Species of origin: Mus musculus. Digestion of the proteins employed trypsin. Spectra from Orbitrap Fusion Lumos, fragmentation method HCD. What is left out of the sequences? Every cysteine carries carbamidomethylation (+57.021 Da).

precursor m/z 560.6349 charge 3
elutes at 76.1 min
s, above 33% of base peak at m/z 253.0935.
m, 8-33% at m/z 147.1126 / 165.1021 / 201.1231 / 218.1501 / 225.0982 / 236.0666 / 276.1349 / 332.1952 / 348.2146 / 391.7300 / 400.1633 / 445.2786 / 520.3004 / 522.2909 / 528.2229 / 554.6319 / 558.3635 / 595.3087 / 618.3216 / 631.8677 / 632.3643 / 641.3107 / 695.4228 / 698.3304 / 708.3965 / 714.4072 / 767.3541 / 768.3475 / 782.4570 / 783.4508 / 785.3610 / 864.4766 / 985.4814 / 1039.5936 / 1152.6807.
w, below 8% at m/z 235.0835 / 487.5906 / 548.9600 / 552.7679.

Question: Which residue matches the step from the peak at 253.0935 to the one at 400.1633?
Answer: A difference of 147.0698 is observed; it matches phenylalanine (F), residue mass 147.0684.

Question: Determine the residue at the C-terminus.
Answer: Lysine, K.

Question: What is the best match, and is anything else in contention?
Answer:
1) DHFQLGSLSHLLNAK	99%

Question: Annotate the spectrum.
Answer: y1 = 147.1126 | y2-NH3 = 201.1231 | y2 = 218.1501 | a2 = 225.0982 | b2-H2O = 235.0835 | b2 = 253.0935 | internal-FQ = 276.1349 | y3 = 332.1952 | y6++ = 348.2146 | y7++ = 391.7300 | b3 = 400.1633 | y4 = 445.2786 | y10++ = 520.3004 | y14+++ = 522.2909 | b4 = 528.2229 | b10-H2O++ = 552.7679 | parent-H2O+++ = 554.6319 | y5 = 558.3635 | b11++ = 618.3216 | y12-H2O++ = 631.8677 | y12-NH3++ = 632.3643 | b5 = 641.3107 | y6 = 695.4228 | b6 = 698.3304 | y13++ = 714.4072 | b7-H2O = 767.3541 | y7 = 782.4570 | b7 = 785.3610 | b9 = 985.4814 | y10 = 1039.5936 | y11 = 1152.6807